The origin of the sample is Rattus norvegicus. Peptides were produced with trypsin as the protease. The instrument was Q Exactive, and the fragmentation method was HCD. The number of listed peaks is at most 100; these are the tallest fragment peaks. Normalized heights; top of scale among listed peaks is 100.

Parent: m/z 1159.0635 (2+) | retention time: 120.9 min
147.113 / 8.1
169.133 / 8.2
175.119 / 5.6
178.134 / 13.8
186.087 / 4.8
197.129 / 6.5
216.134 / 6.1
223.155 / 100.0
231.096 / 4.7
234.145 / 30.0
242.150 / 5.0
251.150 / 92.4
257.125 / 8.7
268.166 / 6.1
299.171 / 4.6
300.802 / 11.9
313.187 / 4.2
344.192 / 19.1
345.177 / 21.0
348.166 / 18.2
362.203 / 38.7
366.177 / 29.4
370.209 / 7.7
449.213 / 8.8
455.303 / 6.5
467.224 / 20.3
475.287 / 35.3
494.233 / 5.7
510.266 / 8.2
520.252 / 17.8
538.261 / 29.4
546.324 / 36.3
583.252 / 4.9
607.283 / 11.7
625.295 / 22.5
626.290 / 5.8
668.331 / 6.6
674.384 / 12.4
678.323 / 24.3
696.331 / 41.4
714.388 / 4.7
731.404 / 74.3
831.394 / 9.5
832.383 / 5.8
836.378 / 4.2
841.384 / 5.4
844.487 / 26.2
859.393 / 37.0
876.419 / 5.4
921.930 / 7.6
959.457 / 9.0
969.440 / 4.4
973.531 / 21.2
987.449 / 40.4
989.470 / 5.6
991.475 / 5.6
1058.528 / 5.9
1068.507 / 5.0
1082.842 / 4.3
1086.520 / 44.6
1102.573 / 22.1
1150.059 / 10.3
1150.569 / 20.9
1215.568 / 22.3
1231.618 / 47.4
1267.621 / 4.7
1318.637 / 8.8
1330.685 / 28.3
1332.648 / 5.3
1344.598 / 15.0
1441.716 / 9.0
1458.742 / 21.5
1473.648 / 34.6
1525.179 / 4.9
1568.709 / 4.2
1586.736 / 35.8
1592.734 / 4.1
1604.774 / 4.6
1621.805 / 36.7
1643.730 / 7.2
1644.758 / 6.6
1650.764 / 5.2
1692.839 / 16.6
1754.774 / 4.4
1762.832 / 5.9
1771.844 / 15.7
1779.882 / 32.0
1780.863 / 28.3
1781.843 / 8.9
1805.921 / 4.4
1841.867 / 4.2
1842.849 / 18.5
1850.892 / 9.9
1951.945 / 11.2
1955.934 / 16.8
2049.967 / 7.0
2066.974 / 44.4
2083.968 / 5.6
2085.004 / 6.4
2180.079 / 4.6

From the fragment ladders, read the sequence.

For precursor m/z 1159.0635 and charge 2+: neutral mass 2316.112 Da.

y ions in order from the C-terminus, measured from water plus a proton (19.018):
y1 147.113: +128.095 = K
y2 234.145: +87.032 = S
y3 362.203: +128.058 = Q
y4 475.287: +113.084 = L/I
y5 546.324: +71.037 = A
y6 674.384: +128.060 = Q
y7 731.404: +57.020 = G
y8 844.487: +113.083 = L/I
y9 973.531: +129.044 = E
y10 1102.573: +129.042 = E
y11 1231.618: +129.045 = E
y12 1330.685: +99.067 = V
y13 1458.742: +128.057 = Q
y14 1621.805: +163.063 = Y
y15 1692.839: +71.034 = A
y16 1779.882: +87.043 = S
y? 2066.974: +287.092 = a stretch that the mass alone does not identify
MH+ - last y ion: 250.15 = a gap consistent with H + L/I

b series, reading in from the N-terminus, initial value a proton (1.007):
b2 251.150: +250.143 = a gap consistent with H + L/I
b3 366.177: +115.027 = D
b4 467.224: +101.047 = T
b5 538.261: +71.037 = A
b6 625.295: +87.034 = S
b7 696.331: +71.036 = A
b8 859.393: +163.062 = Y
b9 987.449: +128.056 = Q
b10 1086.520: +99.071 = V
b11 1215.568: +129.048 = E
b12 1344.598: +129.030 = E
b13 1473.648: +129.050 = E
b14 1586.736: +113.088 = L/I
b? 1842.849: +256.113 = a gap consistent with Q + Q
b? 1955.934: +113.085 = L/I
From: last b ion; to: whole peptide (MH+ - H2O); difference: 343.18 = a stretch that the mass alone does not identify

That gives [250.143]DTASAYQVEEELGQALQSK; these steps do not settle the rest. Read L as L or I.

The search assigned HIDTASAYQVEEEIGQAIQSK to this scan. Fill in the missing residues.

Gap 250.143 -> HI (250.143)
The whole peptide comes to 2316.123 Da, against 2316.112 measured.

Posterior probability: 0.90
Peak annotations:
- 147.11: y1
- 186.09: GQ internal
- 216.13: y2-H2O
- 223.16: a2
- 234.15: y2
- 242.15: IQ internal
- 251.15: b2
- 257.13: GQA internal
- 299.17: IGQ internal
- 313.19: QAI internal
- 344.19: y3-H2O
- 345.18: y3-NH3
- 348.17: b3-H2O
- 362.20: y3
- 366.18: b3
- 370.21: IGQA internal
- 449.21: b4-H2O
- 467.22: b4
- 475.29: y4
- 510.27: a5
- 520.25: b5-H2O
- 538.26: b5
- 546.32: y5
- 607.28: b6-H2O
- 625.30: b6
- 668.33: a7
- 674.38: y6
- 678.32: b7-H2O
- 696.33: b7
- 731.40: y7
- 831.39: a8
- 841.38: b8-H2O
- 844.49: y8
- 859.39: b8
- 921.93: b17++
- 959.46: a9
- 969.44: b9-H2O
- 973.53: y9
- 987.45: b9
- 1058.53: a10
- 1068.51: b10-H2O
- 1086.52: b10
- 1102.57: y10
- 1150.06: precursor-H2O++
- 1150.57: precursor-H2O++ 13C
- 1215.57: b11
- 1231.62: y11
- 1330.69: y12
- 1344.60: b12
- 1441.72: y13-NH3
- 1458.74: y13
- 1473.65: b13
- 1568.71: b14-H2O
- 1586.74: b14
- 1604.77: y14-NH3
- 1621.81: y14
- 1692.84: y15
- 1754.77: b16-NH3
- 1762.83: y16-NH3
- 1779.88: y16
- 1842.85: b17
- 1951.95: y18
- 1955.93: b18
- 2049.97: y19-NH3
- 2066.97: y19
- 2180.08: y20